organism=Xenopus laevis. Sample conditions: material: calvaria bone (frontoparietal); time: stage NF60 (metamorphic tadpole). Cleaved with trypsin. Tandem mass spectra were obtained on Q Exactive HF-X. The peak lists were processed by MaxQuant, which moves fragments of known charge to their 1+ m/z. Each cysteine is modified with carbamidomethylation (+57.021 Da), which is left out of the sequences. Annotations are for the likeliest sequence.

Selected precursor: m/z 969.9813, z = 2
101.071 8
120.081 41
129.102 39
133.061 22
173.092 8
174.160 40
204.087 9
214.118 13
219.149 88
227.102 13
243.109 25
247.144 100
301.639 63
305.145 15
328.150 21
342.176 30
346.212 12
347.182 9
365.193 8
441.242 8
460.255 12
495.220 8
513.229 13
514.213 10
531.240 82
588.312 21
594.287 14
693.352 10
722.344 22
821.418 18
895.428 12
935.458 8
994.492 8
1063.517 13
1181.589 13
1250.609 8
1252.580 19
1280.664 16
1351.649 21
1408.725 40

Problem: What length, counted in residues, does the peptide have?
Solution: 17 residues.

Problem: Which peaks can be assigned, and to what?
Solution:
133.061  y1 +N
305.145  y3 +TA
531.240  y5 +PE
895.428  y8 +HVQ
994.492  y9 +V
1252.580  y11 +EE
1351.649  y12 +V
247.144  b2 +FV
346.212  b3 +V
460.255  b4 +N
588.312  b5 +Q
1181.589  b10
1280.664  b11 +V
1408.725  b12 +Q
513.229  y5-H2O
514.213  y5-NH3
219.149  a2
173.092  internal TA
214.118  internal VN
227.102  internal PE
243.109  internal NQ
328.150  internal PET
342.176  internal VNQ
365.193  internal HVQ
441.242  internal VVNQ
495.220  internal EEVH
101.071  imm(Q)
120.081  imm(F)

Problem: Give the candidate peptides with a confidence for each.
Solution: FVVNQVEEVHVQPETAN (0.99)